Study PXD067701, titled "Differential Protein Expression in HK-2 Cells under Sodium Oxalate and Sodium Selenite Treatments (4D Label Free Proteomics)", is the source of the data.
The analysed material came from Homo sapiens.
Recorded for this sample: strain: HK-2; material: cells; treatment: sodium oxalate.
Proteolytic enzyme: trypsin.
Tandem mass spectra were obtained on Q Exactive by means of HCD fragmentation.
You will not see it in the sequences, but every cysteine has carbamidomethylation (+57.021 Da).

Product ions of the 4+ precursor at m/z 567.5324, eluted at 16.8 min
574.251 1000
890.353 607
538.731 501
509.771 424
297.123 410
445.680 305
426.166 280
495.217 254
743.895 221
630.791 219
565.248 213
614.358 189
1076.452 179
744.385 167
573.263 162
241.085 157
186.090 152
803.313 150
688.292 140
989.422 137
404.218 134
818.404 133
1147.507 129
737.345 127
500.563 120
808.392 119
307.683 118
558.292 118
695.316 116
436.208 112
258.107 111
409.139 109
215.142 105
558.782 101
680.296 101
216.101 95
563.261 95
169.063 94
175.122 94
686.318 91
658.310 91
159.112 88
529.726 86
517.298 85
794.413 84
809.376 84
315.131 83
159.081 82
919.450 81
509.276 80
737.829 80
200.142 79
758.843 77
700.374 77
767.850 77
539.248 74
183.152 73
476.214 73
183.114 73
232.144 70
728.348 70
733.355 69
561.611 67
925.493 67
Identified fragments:
- 614.358: y6
- 404.218: y4
- 307.683: y6++
- 563.261: prec-NH3++++
- 517.298: y5
- 767.850: b13-H2O++
Matches:
1) IREEELCHHSSSSTPLAADK | 0.60